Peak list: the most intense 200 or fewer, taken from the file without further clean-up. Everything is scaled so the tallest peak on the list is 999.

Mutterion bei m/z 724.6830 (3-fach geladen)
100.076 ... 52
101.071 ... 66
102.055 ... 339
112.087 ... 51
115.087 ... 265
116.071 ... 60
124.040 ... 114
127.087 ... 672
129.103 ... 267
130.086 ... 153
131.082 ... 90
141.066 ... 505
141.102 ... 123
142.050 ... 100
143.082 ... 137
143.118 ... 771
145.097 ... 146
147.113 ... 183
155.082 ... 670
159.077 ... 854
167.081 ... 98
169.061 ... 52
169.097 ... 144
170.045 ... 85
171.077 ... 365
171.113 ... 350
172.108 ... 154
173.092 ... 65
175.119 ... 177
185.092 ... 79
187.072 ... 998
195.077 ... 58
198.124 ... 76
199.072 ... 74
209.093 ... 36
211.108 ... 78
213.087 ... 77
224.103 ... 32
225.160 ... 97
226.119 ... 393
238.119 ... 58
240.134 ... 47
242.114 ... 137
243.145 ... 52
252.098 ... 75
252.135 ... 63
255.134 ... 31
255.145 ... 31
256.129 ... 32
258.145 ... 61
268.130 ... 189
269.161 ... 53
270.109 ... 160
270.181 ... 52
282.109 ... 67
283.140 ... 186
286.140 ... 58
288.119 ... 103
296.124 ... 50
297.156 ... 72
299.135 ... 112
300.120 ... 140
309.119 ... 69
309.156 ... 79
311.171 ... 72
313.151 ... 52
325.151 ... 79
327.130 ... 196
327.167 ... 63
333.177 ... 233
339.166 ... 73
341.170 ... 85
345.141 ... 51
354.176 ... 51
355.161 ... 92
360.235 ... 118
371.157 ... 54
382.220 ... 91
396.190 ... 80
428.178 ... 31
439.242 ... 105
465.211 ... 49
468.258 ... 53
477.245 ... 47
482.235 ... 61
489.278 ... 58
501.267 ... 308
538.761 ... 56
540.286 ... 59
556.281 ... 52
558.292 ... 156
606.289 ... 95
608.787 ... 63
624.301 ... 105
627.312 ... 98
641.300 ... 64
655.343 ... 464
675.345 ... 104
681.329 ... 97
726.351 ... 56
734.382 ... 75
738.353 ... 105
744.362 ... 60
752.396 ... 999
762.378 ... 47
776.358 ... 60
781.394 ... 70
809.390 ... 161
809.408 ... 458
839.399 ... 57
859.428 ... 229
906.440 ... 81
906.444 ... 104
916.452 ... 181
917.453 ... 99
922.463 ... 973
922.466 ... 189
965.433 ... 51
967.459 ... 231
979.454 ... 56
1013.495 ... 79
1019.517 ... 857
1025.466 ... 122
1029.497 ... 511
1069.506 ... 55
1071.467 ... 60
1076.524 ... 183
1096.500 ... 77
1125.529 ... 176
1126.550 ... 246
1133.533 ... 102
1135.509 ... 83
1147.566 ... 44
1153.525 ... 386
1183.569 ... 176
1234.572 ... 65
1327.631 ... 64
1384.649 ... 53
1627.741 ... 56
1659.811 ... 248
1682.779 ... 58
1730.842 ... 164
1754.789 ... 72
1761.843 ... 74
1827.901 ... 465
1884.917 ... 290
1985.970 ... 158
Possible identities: {"GETGPAGRP[Oxidation]GEAGPP[Oxidation]GPPGPAGEK": "moderate"}
Assignments: 752.40 -> y8, 187.07 -> b2, 922.46 -> y10, 1019.52 -> y11, 159.08 -> a2, 127.09 -> internal GP-CO, 155.08 -> internal GP, 1827.90 -> y20, 655.34 -> y7, 226.12 -> internal GPA, 1153.53 -> b13, 171.08 -> internal P[Oxidation]G, 102.06 -> Imm-E, 501.27 -> y5, 1884.92 -> y21, 129.10 -> y1-H2O, 1659.81 -> y18, 333.18 -> y3, 327.13 -> b4-H2O, 268.13 -> internal GPP[Oxidation], 283.14 -> internal GPAG, 147.11 -> y1, 1125.53 -> a13, 1730.84 -> y19, 270.11 -> b3-H2O, 1985.97 -> y22, 558.29 -> y6, 130.09 -> y1-NH3, 169.10 -> internal PA, 300.12 -> internal P[Oxidation]GE, 143.08 -> internal P[Oxidation]G-CO, 141.10 -> internal PA-CO, 1025.47 -> b11, 288.12 -> b3, 355.16 -> internal EAGP, 382.22 -> internal PAGR, 1135.51 -> b13-H2O, 309.16 -> internal GPPG, 325.15 -> internal GPP[Oxidation]G, 211.11 -> internal PP[Oxidation], 1096.50 -> b12, 734.38 -> y8-H2O, 339.17 -> internal AGPP[Oxidation], 282.11 -> internal P[Oxidation]GE-H2O, 252.14 -> internal GPP, 327.17 -> internal TGPA, 258.15 -> y2-H2O, 238.12 -> internal TGP-H2O, 839.40 -> b9, 726.35 -> b8, 371.16 -> internal P[Oxidation]GEA, 169.06 -> b2-H2O, 345.14 -> b4, 112.09 -> Imm-R-NH3, 477.25 -> internal PPGPAG, 1147.57 -> y13, 256.13 -> internal TGP, 428.18 -> internal P[Oxidation]GEAG

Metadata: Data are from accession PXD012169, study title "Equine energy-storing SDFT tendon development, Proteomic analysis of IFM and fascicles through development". The sample originates from Equus caballus. Sample conditions: material: superficial digital flexor tendon fascicles; time: 0-1 month. Proteolysis was carried out with trypsin. Instrument: Q Exactive.